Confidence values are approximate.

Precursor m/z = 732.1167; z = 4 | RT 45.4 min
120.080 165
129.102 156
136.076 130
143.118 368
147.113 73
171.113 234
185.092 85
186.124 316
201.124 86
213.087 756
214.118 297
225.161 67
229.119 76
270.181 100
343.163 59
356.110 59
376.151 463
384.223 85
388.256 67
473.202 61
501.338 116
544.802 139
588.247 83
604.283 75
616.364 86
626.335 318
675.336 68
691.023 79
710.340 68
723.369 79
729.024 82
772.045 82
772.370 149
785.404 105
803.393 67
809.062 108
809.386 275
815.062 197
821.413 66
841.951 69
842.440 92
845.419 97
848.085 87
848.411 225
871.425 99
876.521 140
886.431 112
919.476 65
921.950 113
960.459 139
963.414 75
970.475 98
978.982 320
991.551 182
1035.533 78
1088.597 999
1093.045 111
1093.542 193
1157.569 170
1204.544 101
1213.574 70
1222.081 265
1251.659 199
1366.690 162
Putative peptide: GLVNVEEDINTTYKNFKDLQENWR [0.99]
PTMs: none | Theoretical neutral mass: 2924.4305 Da | Explained intensity: 35% | Source protein: Chromosome segregation protein (Celly_2408, F0RHF9) | Position in protein: 209-232 | Measured neutral mass: 2924.438 Da | Order not fixed by the main ion series: G1-L2, T12-K14, N15-K17, L19-Q20, E21-R24
Peak assignments:
143.118,a_2
978.982,y_15²⁺
1222.081,y_19²⁺
171.113,b_2
815.062,y_19³⁺
1093.542,y_17²⁺ M+1
1157.569,y_18²⁺
120.080,immonium F
960.459,y_7
136.076,immonium Y
921.950,y_14²⁺
1093.045,y_17²⁺
270.181,b_3
871.425,y_13²⁺
970.475,y_15-NH3²⁺
845.419,y_6
848.085,y_20³⁺
384.223,b_4
772.045,y_18³⁺
729.024,y_17³⁺
723.369,b_7-H2O
1035.533,y_16²⁺
604.283,y_4
1213.574,y_19-NH3²⁺
675.336,y_10²⁺
343.163,int. NVE

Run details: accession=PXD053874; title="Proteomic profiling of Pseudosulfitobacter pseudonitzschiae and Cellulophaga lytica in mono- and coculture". Species listed for the study: Cellulophaga lytica and Pseudosulfitobacter pseudonitzschiae. The sample: material: cells from agar colonies; medium: RMAR agar (1.2% agar). The protease used was trypsin. The spectra come from Orbitrap Exploris 480, and fragmentation was by HCD.